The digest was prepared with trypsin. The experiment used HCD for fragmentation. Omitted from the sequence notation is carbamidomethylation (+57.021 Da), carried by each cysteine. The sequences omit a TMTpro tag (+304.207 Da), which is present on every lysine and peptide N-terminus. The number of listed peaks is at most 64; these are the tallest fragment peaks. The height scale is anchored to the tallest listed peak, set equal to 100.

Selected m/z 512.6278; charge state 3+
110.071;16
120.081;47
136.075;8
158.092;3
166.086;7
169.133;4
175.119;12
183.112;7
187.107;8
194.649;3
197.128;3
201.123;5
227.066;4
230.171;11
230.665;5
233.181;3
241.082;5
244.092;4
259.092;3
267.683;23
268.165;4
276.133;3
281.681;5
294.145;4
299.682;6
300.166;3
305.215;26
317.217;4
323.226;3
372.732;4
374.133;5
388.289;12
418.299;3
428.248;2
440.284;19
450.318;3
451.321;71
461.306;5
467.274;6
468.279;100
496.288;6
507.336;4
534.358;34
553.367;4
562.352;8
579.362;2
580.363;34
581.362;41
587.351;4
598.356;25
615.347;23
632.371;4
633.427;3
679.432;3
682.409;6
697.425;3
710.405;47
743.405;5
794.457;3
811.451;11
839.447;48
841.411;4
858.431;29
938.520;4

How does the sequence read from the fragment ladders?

With m/z 512.6278 and charge 3+, the precursor has a neutral mass of 1534.862 Da.

y series from the C-terminal end, starting value H2O + H+ (19.018):
y1 451.321: +432.303 = K(+304.21)
y2 598.356: +147.035 = M(+15.99)
y3 697.425: +99.069 = V
Step from the final y ion to the whole peptide (MH+): 838.44 = unidentified residues

Reading from the N-terminal end, the b series starts at a proton (1.007):
b1 468.279: +467.272 = Y with the terminal +304.21
b2 581.362: +113.083 = L/I
b3 710.405: +129.043 = E
b4 839.447: +129.042 = E
b5 938.520: +99.073 = V
Beyond the last b ion, up to the whole peptide (MH+, less water): 579.34 = a gap that may be K(+304.21) + M(+15.99) (this step gives no order)

matched_peptide = YLEEVM[Oxidation]K; calculated_mass = 1534.856 Da. Telling L from I takes more than these masses.

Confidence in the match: very strong, 99%
Fragment ions: b1 at 468.279; y1 at 451.321; b4 at 839.447; b3 at 710.405; b2 at 581.362; y2-CH4SO at 534.358; intact tag at 305.215; y2 at 598.356; y2-CH4SO 2+ at 267.683; a1 at 440.284; a4 at 811.451; Y immonium at 136.075; y2 2+ at 299.682; a3 at 682.409; internal EE-H2O at 241.082; a2 at 553.367; b5 at 938.520; internal EE at 259.092; y3-CH4SO at 633.427; y3 at 697.425